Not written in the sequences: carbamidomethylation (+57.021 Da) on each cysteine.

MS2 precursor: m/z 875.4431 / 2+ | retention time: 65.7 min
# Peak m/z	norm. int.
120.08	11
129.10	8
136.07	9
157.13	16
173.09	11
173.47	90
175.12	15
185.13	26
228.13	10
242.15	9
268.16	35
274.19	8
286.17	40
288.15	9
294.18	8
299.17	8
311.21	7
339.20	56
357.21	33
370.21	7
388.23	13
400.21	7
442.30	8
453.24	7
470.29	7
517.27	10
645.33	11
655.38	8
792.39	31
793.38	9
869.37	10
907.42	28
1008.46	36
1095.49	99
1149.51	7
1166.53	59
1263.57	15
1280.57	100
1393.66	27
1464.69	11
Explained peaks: 120.08 [Imm-F], 157.13 [a2], 173.09 [internal TA], 175.12 [y1], 185.13 [b2], 228.13 [internal LN], 268.16 [b3-18], 274.19 [y2], 286.17 [b3], 299.17 [internal ALN], 339.20 [b4-18], 357.21 [b4], 370.21 [internal ALNA], 388.23 [y3], 400.21 [internal TALN], 442.30 [a5], 470.29 [b5], 517.27 [y4], 645.33 [y5], 655.38 [b7], 792.39 [y6], 907.42 [y7], 1008.46 [y8], 1095.49 [y9], 1149.51 [y10-17], 1166.53 [y10], 1280.57 [y11], 1393.66 [y12], 1464.69 [y13]
Candidates, best first: {"ALTALNASTDFQENVR": 0.99}
Mass error: +1.3 ppm
Cleavages seen: 14 of 15
Protein: MABP domain-containing protein (ROHU_029279, A0A498M030)
Position in protein: 203-218
Organism: Labeo rohita
Measured neutral mass: 1748.872 Da

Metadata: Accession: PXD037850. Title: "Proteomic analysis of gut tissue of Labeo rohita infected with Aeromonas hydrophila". Sampled organism(s): Labeo rohita. Recorded for this sample: material: intestine tissue; treatment: vehicle (PBS injection); time: 48 hours post infection. The peptides come from proteins digested with trypsin. Tandem mass spectra were obtained on Orbitrap Fusion by means of HCD fragmentation.